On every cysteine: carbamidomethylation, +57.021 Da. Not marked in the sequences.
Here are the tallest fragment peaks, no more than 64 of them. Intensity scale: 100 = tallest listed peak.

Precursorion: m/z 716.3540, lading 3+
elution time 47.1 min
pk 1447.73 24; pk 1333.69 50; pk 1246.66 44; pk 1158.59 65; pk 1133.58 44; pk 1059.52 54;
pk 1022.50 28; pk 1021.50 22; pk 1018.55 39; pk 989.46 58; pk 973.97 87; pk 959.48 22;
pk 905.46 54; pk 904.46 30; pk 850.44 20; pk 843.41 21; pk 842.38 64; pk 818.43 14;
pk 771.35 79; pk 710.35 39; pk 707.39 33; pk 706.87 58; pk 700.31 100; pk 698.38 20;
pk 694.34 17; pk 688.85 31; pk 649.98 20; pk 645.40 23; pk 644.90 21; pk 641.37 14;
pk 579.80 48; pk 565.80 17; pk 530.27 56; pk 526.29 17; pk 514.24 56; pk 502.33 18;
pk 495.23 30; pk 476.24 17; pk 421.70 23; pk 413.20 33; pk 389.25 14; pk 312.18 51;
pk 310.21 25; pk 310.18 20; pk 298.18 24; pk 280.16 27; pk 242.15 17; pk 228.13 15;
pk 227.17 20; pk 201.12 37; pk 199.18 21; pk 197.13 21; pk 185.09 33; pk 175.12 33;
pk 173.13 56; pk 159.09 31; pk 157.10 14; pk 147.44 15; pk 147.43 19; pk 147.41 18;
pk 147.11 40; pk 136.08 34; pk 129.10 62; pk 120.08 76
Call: SITCQRIAEVFAAWSDHR, firm, 99%
Modified residues: only the fixed ones
Chemical formula: C93H143N29O28S
Calculated mass: 2146.0378 Da
Precursor mass error: +1.1 ppm
Explained intensity: 50%
Cleavages seen: 9 of 17
Precursor neutral mass: 2146.040 Da
Residues the ladder does not order: S1-I2, T3-E9, S15-D16
Marked peaks: y1 (175.12); y2 (312.18); y4 (514.24); y5 (700.31); y6 (771.35); y7 (842.38); y7++ (421.70); y8 (989.46); y8++ (495.23); y16++ (973.97); b2 (201.12); b9 (1059.52); b9++ (530.27); b10 (1158.59); b10++ (579.80); b12++ (688.85); b13 (1447.73); y17-H2O++ (1021.50); a2 (173.13); parent-H2O+++ (710.35); imm. F (120.08); imm. W (159.09)

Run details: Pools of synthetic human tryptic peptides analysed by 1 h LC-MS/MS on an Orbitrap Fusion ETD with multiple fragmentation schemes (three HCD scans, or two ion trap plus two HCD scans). Conditions of this sample: run type: standard. The experiment used HCD for fragmentation. The peptides are synthetic standards.